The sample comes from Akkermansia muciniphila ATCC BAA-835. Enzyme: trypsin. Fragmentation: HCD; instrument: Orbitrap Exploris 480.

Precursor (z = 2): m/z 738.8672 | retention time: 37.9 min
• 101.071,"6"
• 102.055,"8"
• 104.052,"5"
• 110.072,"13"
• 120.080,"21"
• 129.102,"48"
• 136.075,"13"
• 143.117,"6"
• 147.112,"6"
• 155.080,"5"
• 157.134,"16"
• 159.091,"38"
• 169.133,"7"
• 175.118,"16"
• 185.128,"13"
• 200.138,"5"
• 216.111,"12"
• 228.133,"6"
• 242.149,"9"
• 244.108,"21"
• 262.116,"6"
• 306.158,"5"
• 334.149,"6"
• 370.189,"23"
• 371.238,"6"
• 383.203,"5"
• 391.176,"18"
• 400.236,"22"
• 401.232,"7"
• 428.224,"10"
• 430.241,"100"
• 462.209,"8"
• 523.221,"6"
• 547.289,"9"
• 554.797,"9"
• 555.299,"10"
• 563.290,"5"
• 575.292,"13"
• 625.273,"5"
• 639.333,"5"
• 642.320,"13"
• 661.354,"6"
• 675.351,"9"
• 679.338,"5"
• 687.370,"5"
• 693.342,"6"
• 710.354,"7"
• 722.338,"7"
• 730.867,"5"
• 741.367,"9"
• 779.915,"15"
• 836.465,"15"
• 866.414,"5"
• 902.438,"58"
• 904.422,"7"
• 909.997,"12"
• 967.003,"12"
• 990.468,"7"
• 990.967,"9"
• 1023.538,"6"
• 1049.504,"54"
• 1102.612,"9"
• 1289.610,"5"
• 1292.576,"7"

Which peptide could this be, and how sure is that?
#1 ALGWFYPPDPASR	99%

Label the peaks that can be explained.
Imm-F = 120.080, Imm-Y = 136.075, a2 = 157.134, Imm-W = 159.091, y1 = 175.118, b2 = 185.128, internal GW-CO = 216.111, b3 = 242.149, internal GW = 244.108, y7++ = 370.189, internal GWF = 391.176, a4 = 400.236, b4 = 428.224, y4 = 430.241, b5 = 575.292, y6 = 642.320, y7-NH3 = 722.338, y8 = 902.438, y9 = 1049.504

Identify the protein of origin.
FAD linked oxidase domain protein (Amuc_1466, B2UL15), residues 120 to 132.

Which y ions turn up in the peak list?
y1, y4, y6, y7, y8 and y9.

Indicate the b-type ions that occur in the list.
b2, b3, b4 and b5.

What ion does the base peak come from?
Assignment for m/z 430.241: y4, i.e. the last 4 residues (PASR), charge 1+.